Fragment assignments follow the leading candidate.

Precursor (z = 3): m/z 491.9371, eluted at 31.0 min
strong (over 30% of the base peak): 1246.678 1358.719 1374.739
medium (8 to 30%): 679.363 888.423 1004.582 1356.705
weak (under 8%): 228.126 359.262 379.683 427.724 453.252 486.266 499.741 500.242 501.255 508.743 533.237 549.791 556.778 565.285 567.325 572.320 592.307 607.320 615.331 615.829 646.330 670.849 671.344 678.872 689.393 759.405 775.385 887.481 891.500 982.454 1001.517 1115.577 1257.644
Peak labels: y10 (1246.68); y11 (1374.74); y11-NH3^2+ (679.36); y8 (1004.58); y10-NH3^2+ iso1 (615.83); y11-H2O^2+ (678.87); y10-NH3^2+ (615.33); b8 (1001.52); b8^2+ (501.26); precursor-NH3^3+ (486.27); y3 (359.26); y7 (891.50); b7^2+ (427.72)
Sequence: VQNQIDRFNLVK
Posterior probability: 99%
PTMs: none | Chemical formula: C65H108N20O19 | Precursor error: -13.9 ppm | Cleavages seen: 7 of 11

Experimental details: Cleavage enzyme: trypsin.